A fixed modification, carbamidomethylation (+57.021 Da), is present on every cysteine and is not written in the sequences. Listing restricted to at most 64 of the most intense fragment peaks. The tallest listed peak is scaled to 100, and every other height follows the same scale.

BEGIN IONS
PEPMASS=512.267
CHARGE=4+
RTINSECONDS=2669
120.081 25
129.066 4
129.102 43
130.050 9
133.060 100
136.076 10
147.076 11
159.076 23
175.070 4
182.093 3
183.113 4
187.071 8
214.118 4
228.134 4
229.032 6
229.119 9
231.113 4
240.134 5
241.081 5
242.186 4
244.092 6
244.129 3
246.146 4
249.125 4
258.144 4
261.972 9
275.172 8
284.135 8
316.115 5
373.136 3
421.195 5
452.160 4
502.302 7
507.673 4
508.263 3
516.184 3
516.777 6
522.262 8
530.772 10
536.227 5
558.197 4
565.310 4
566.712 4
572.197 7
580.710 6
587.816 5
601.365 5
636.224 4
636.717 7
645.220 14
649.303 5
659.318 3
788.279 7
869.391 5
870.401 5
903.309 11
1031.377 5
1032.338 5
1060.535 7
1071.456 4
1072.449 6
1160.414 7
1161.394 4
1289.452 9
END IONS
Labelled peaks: 147.076 (y1 +Q) | 275.172 (y2 +K) | 502.302 (y4 +NI) | 601.365 (y5 +V) | 242.186 (b2 +KL) | 1060.535 (b9) | 530.772 (b9 2+) | 659.318 (b11 2+ +PC) | 129.066 (y1-H2O) | 130.050 (y1-NH3) | 258.144 (y2-NH3) | 522.262 (b9-NH3 2+) | 120.081 (imm(F))
Possible sequences: {"KLDEKNNAFPCQVNIKQ": "strong"}
Formula: C88H144N26O28S
Theoretical neutral mass: 2045.0364 Da
Bond coverage: 7 of 16
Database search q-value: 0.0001
Protein: Anillin (ANLN, Q9NQW6)
Protein positions: 702-718
Protein's organism: Homo sapiens
Residues the ladder does not order: K1-L2, D3-F9, P10-C11, N14-I15

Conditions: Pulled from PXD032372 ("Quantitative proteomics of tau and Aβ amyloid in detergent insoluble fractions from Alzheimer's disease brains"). The specimen is from Homo sapiens. Sample conditions: material: frontal cortex; clinical group: Alzheimer's disease. Peptides were generated by digestion with Lys-N. The measurements used Orbitrap Eclipse as the mass spectrometer and HCD for fragmentation.